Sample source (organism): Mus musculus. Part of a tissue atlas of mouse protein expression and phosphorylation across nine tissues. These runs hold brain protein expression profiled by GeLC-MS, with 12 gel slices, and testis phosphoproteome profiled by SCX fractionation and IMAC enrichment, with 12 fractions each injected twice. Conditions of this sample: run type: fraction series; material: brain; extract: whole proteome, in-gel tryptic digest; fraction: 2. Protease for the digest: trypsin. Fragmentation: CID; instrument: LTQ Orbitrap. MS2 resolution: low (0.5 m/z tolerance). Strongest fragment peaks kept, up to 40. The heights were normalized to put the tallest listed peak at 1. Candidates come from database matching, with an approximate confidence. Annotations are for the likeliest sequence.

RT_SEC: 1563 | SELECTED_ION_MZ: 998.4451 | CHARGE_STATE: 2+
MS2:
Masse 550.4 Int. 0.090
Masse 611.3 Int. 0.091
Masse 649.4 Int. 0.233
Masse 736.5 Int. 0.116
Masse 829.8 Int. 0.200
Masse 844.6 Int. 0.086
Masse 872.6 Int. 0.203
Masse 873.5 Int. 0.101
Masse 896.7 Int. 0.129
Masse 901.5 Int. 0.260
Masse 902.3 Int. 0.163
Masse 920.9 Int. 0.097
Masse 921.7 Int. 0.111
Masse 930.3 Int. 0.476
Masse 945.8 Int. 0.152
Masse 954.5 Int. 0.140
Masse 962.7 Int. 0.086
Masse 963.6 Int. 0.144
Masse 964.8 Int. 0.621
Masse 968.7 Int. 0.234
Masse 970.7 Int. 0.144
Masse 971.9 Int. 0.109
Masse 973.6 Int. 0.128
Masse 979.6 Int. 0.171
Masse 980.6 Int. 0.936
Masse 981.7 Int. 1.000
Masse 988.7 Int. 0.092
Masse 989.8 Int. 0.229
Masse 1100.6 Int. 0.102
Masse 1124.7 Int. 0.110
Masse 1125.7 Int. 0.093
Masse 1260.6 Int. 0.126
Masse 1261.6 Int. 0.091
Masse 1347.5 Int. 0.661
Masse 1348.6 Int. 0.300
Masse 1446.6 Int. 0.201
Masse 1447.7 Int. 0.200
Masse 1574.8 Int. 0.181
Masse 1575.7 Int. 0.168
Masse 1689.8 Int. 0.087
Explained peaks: b5 (550.4), y5 (611.3), b6 (649.4), b7 (736.5), y14++ (844.6), y7 (872.6), y7 M+1 (873.5), b8 (896.7), y15++ (901.5), y16++ (930.3), parent-H2O++ (989.8), y9 (1100.6), b10 (1124.7), b10 M+1 (1125.7), y10 (1260.6), y10 M+1 (1261.6), y11 (1347.5), y11 M+1 (1348.6), y12 (1446.6), y12 M+1 (1447.7), y13 (1574.8), y13 M+1 (1575.7)
Peptide matches:
- HGNIQVSC(cam)VEC(pam)SNQHGR 0.70